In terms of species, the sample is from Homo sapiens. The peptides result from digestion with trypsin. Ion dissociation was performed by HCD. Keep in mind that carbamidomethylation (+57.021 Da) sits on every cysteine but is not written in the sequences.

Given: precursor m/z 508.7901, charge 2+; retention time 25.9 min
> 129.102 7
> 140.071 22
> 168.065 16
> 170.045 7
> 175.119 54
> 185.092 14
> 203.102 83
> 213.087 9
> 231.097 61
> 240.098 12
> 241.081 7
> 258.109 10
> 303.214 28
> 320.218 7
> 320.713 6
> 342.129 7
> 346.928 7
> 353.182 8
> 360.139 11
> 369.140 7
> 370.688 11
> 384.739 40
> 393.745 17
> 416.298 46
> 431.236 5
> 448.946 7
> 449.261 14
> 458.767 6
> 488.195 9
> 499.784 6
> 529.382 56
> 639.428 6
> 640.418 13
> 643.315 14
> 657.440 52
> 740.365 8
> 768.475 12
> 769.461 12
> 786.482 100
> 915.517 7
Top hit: TEEQILKR - 99%
Theoretical neutral mass: 1015.5662 Da
Precursor error: -0.6 ppm
Share of listed intensity explained: 81%
Neutral mass: 1015.566 Da
Peak identities: 175.119 [y1]; 303.214 [y2]; 416.298 [y3]; 529.382 [y4]; 657.440 [y5]; 786.482 [y6]; 393.745 [y6++]; 915.517 [y7]; 231.097 [b2]; 360.139 [b3]; 488.195 [b4]; 640.418 [y5-NH3]; 320.713 [y5-NH3++]; 768.475 [y6-H2O]; 769.461 [y6-NH3]; 384.739 [y6-H2O++]; 449.261 [y7-H2O++]; 213.087 [b2-H2O]; 342.129 [b3-H2O]; 203.102 [a2]; 499.784 [prec-H2O++]; 240.098 [internal EQ-H2O]; 258.109 [internal EQ]